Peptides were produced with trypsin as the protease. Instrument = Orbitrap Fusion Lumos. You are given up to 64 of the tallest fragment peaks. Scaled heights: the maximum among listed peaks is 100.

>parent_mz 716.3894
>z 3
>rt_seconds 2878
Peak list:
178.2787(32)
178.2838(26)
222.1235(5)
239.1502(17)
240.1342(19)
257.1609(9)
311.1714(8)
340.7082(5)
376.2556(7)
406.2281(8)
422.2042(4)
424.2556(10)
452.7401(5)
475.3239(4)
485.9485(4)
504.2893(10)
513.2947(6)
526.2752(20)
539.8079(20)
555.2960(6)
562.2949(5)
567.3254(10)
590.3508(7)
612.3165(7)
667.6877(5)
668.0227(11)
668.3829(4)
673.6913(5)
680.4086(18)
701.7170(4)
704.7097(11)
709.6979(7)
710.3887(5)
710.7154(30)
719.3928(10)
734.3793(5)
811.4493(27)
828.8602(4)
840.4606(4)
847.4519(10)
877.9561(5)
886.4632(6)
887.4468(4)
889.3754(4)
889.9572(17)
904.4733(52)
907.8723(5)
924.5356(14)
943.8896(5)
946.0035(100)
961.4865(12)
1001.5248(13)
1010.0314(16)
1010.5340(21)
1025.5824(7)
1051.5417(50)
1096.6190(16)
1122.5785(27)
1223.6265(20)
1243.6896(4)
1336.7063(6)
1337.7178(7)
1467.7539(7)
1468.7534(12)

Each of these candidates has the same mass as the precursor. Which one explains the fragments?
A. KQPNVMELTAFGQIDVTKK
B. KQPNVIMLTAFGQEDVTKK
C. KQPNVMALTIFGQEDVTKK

KQPNVIMLTAFGQEDVTKK, candidate B. The number of matched b and y ions is 9 for A, 30 for B and 17 for C.

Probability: 99%
Peak identities: 376.2556 (y3); 475.3239 (y4); 590.3508 (y5); 719.3928 (y6); 847.4519 (y7); 904.4733 (y8); 452.7401 (y8++); 1051.5417 (y9); 526.2752 (y9++); 1122.5785 (y10); 1223.6265 (y11); 612.3165 (y11++); 1336.7063 (y12); 1467.7539 (y13); 734.3793 (y13++); 840.4606 (y15++); 946.0035 (y17++); 1010.0314 (y18++); 673.6913 (y18+++); 257.1609 (b2); 567.3254 (b5); 680.4086 (b6); 340.7082 (b6++); 811.4493 (b7); 406.2281 (b7++); 924.5356 (b8); 1025.5824 (b9); 513.2947 (b9++); 1096.6190 (b10); 1243.6896 (b11); 886.4632 (b16++); 887.4468 (y8-NH3); 1001.5248 (y18-NH3++); 239.1502 (b2-H2O); 240.1342 (b2-NH3); 504.2893 (b9-H2O++); 539.8079 (b10-H2O++); 710.3887 (parent-H2O+++); 710.7154 (parent-NH3+++); 311.1714 (internal PNV); 424.2556 (internal PNVI); 555.2960 (internal PNVIM); 668.3829 (internal PNVIML); 1010.5340 (y18++ M+1); 1337.7178 (y12 M+1); 1468.7534 (y13 M+1)